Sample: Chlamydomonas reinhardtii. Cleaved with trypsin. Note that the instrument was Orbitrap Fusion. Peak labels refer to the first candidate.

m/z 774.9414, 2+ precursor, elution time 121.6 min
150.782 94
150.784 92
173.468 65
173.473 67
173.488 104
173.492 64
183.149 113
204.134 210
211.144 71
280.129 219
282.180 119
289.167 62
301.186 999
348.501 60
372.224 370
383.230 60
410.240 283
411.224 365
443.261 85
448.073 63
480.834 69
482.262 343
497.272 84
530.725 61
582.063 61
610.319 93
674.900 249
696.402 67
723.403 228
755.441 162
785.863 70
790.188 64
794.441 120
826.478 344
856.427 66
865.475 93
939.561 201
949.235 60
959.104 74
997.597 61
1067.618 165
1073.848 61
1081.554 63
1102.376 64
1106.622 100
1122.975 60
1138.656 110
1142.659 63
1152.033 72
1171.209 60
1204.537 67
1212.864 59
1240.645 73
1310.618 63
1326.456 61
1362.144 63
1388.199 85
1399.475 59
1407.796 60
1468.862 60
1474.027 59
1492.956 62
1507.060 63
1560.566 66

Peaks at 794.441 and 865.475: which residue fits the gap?
The difference is 71.034, which corresponds to alanine (A), residue mass 71.037.

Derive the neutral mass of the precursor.
1547.868 Da = 2 × (m/z − 1.00728).

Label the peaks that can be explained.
{"y2+": 204.134, "y3+": 301.186, "y4+": 372.224, "y5+": 443.261, "y8+": 755.441, "y9+": 826.478, "y10+": 939.561, "y11+": 1067.618, "y12+": 1138.656, "y14++": 674.900, "b4+": 411.224, "b5+": 482.262, "b6+": 610.319, "b7+": 723.403, "b8+": 794.441, "b9+": 865.475, "b11+": 1106.622, "b3-H2O+": 280.129, "a4+": 383.230, "internal-PL-CO": 183.149, "internal-PL": 211.144, "internal-PLA": 282.180, "internal-PLAQ": 410.240}

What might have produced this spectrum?
(+42.01)-ASPLAQIAAQLAAPGK (near certain)

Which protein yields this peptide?
fructose-bisphosphate aldolase (CHLRE_02g093450v5, A8I9H5), residues 2 to 17.

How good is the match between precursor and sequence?
Calculated m/z 774.9408 implies an error of +0.7 ppm.

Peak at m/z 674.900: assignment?
The peak at m/z 674.900 belongs to y14++, i.e. the last 14 residues (PLAQIAAQLAAPGK), charge 2+.

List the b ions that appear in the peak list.
b4, b5, b6, b7, b8, b9 and b11.